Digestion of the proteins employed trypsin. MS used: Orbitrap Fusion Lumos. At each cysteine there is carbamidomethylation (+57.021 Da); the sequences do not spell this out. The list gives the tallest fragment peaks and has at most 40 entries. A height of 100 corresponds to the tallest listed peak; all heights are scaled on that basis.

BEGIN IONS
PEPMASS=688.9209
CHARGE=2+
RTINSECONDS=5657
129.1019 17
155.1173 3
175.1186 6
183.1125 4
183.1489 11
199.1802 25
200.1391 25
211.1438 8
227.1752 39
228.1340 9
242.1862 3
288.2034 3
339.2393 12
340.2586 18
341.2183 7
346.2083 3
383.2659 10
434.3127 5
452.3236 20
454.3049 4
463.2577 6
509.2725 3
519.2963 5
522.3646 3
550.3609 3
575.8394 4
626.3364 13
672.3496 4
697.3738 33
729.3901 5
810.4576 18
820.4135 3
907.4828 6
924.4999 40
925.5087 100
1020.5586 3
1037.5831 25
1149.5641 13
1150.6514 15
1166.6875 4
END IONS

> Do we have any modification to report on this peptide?
Nope.

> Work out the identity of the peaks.
175.1186 y1 +R
288.2034 y2 +L
626.3364 y5 +SNH
697.3738 y6 +A
810.4576 y7 +L
924.4999 y8 +N
1037.5831 y9 +L
519.2963 y9^2
575.8394 y10^2 +L
227.1752 b2 +LL
340.2586 b3 +L
1020.5586 y9-NH3
550.3609 b5-NH3
199.1802 a2
200.1391 int. LN-CO
228.1340 int. LN
341.2183 int. LLN
454.3049 int. LLLN

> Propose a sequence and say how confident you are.
- LLLLNLASNHLR (0.99)

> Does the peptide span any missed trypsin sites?
No site was missed.

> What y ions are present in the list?
y1, y2, y5, y6, y7, y8, y9 and y10.

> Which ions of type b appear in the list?
b2 and b3.

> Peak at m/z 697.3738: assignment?
The m/z 697.3738 peak is y6, meaning the last 6 residues (ASNHLR), charge 1+.